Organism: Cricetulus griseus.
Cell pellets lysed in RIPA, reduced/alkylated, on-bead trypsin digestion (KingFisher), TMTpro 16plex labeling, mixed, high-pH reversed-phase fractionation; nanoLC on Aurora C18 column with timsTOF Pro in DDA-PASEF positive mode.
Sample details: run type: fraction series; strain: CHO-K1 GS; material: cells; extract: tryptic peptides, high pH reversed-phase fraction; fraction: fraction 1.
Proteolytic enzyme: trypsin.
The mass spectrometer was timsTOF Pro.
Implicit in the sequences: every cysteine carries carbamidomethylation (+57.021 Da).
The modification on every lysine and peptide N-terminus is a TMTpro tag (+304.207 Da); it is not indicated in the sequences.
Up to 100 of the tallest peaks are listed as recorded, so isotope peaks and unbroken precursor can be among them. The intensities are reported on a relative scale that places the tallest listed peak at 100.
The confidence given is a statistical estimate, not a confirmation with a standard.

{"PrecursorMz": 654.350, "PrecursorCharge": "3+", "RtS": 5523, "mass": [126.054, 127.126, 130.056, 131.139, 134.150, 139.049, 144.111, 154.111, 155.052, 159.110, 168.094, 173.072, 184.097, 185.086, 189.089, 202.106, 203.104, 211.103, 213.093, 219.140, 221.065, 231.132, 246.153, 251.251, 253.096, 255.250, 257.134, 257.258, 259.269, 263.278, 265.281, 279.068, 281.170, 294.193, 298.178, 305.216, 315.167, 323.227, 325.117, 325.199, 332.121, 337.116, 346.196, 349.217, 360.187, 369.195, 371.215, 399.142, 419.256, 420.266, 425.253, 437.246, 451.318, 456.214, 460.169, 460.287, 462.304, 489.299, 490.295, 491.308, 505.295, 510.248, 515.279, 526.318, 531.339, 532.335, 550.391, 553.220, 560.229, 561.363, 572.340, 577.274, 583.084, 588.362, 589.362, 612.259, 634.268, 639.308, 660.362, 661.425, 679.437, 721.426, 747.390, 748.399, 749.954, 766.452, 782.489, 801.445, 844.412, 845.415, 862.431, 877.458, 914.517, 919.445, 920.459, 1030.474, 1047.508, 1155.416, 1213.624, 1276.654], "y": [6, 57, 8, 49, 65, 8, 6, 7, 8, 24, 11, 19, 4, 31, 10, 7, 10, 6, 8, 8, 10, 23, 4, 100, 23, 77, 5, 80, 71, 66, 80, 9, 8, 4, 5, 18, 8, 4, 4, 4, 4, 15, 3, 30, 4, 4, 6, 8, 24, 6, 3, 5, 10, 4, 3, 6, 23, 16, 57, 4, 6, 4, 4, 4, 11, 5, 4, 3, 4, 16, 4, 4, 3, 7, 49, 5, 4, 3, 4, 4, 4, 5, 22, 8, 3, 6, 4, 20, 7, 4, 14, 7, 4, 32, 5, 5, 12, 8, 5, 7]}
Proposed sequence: NAVPDIQGDSEAVSVR
Probability: 99%
PTMs: only the fixed ones | Formula: C76[13C]7H138N22[15N]2O30 | Monoisotopic mass: 1960.0186 Da | Bonds covered: 10 of 15 | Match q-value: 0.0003 | Neutral mass: 1960.028 Da | Residues whose order the peaks leave open: P4-D5, E11-A12, V13-R16
Peak assignments:
mz,ion
134.150,reporter
490.295,b_2
127.126,reporter
589.362,b_3
131.139,reporter
919.445,y_9
419.256,b_1
462.304,a_2
747.390,y_7
801.445,b_5
305.216,intact tag
561.363,a_3
862.431,y_8
1047.508,y_10
748.399,y_7 13C
844.412,y_8-H2O
460.287,y_4
1030.474,y_10-NH3
845.415,y_8-H2O 13C
660.362,y_6
914.517,b_6
572.340,b_3-NH3